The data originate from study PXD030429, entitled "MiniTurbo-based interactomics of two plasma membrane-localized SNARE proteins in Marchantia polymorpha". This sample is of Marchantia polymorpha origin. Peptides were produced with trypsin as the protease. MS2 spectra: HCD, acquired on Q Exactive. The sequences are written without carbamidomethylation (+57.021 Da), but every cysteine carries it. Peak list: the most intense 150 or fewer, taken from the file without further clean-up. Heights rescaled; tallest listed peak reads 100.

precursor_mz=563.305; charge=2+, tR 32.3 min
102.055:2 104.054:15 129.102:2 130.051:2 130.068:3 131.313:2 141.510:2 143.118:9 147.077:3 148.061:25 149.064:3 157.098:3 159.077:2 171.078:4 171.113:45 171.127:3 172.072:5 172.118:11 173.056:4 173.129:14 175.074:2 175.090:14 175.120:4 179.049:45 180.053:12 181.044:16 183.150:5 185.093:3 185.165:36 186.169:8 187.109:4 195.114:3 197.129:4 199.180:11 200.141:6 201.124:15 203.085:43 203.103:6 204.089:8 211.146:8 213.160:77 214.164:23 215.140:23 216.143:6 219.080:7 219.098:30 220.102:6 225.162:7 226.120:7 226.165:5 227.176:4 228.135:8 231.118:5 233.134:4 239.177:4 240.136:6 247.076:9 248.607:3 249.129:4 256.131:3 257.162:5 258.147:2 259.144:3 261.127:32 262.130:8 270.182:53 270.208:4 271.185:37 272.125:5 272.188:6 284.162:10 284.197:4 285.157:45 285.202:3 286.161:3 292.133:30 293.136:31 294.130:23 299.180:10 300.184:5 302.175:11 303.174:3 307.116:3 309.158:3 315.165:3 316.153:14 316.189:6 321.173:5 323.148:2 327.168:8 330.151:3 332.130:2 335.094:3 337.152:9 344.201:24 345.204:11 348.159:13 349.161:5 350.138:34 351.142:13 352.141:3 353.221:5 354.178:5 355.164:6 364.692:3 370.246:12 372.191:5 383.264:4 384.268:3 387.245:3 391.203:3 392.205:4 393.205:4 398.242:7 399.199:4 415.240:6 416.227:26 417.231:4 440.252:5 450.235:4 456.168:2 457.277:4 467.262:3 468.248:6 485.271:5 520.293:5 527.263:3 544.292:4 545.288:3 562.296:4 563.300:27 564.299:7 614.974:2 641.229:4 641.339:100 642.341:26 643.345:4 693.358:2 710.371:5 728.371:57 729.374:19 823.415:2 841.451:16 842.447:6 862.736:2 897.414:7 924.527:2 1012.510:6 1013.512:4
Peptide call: LGNLSPQPGSR
Conf.: 99%
Modified residues: none
Monoisotopic mass: 1124.5938 Da
Intensity explained: 28%
Backbone bonds with an ion: 6 of 10
Protein match: Large ribosomal subunit protein uL15/eL18 domain-containing protein (AXG93_1864s1060, A0A176WPF5)
Protein positions: 82-92
Species: Marchantia polymorpha
Ions assigned: 143.118 is a2 | 171.113 is b2 | 172.118 is b2 iso1 | 175.120 is y1 | 257.162 is a3 | 285.157 is b3 | 286.161 is b3 iso1 | 315.165 is internal NLS | 321.173 is y6^2 | 364.692 is y7^2 | 370.246 is a4 | 372.191 is internal GNLS | 398.242 is b4 | 399.199 is y4-17 | 416.227 is y4 | 417.231 is y4 iso1 | 457.277 is a5 | 467.262 is b5-18 | 468.248 is b5-17 | 485.271 is b5 | 527.263 is y5-17 | 641.339 is y6 | 642.341 is y6 iso1 | 643.345 is y6 iso2 | 693.358 is b7-17 | 728.371 is y7 | 729.374 is y7 iso1 | 841.451 is y8 | 842.447 is y8 iso1